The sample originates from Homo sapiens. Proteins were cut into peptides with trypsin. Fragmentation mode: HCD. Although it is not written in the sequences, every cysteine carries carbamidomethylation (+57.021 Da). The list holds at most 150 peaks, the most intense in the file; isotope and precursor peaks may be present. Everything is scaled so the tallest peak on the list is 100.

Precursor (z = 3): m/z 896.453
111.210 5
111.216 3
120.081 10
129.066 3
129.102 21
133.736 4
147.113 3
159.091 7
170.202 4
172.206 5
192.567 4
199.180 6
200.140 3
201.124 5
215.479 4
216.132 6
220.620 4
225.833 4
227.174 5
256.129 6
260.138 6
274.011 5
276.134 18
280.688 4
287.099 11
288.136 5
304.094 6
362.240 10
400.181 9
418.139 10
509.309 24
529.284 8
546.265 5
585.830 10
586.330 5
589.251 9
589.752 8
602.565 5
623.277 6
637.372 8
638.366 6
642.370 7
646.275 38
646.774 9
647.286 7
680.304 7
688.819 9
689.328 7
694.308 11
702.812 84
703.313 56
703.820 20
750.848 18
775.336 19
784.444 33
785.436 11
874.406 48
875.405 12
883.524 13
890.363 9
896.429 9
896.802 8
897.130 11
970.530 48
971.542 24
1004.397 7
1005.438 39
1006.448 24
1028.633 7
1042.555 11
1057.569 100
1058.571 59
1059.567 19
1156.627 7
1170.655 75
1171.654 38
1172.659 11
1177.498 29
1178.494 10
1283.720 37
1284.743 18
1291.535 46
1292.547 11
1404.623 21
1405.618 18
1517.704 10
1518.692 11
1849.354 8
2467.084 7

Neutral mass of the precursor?
2686.337 Da, found by subtracting 1.00728 from the m/z and multiplying the difference by 3.

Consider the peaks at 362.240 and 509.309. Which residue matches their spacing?
The gap comes to 147.069. The residue that fits is phenylalanine (F), residue mass 147.068.

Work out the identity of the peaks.
120.081 = F immonium | 129.102 = y(1)-H2O | 147.113 = y(1) | 159.091 = W immonium | 199.180 = internal LL-CO | 201.124 = internal LS | 216.132 = internal SK | 227.174 = internal LL | 260.138 = a(2) | 276.134 = internal FQ | 287.099 = internal GDN | 288.136 = b(2) | 304.094 = internal MGD | 362.240 = y(3) | 400.181 = internal GDNL | 418.139 = internal MGDN | 509.309 = y(4) | 529.284 = y(9)++ | 585.830 = y(10)++ | 586.330 = y(10)++ isotope | 589.251 = b(10)++ | 589.752 = b(10)++ isotope | 637.372 = y(5) | 642.370 = y(11)++ | 646.275 = b(11)++ | 646.774 = b(11)++ isotope | 694.308 = b(12)-NH3++ | 702.812 = b(12)++ | 703.313 = b(12)++ isotope | 703.820 = b(12)++ 2nd isotope | 750.848 = b(13)-NH3++ | 775.336 = b(6) | 784.444 = y(6) | 874.406 = b(7) | 875.405 = b(7) isotope | 970.530 = y(8) | 971.542 = y(8) isotope | 1005.438 = b(8) | 1006.448 = b(8) isotope | 1057.569 = y(9) | 1058.571 = y(9) isotope | 1059.567 = y(9) 2nd isotope | 1170.655 = y(10) | 1171.654 = y(10) isotope | 1172.659 = y(10) 2nd isotope | 1177.498 = b(10) | 1178.494 = b(10) isotope | 1283.720 = y(11) | 1291.535 = b(11) | 1292.547 = b(11) isotope | 1404.623 = b(12) | 1405.618 = b(12) isotope | 1517.704 = b(13)

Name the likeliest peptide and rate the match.
TWSRDEVMGDNLLLSSVFQFSKK
Probability correct: 99%
Also possible: none in contention

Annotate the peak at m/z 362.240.
m/z 362.240 is due to y(3), that is, the last 3 residues (SKK), charge 1+.

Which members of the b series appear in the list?
b2, b6, b7, b8, b10, b11, b12 and b13.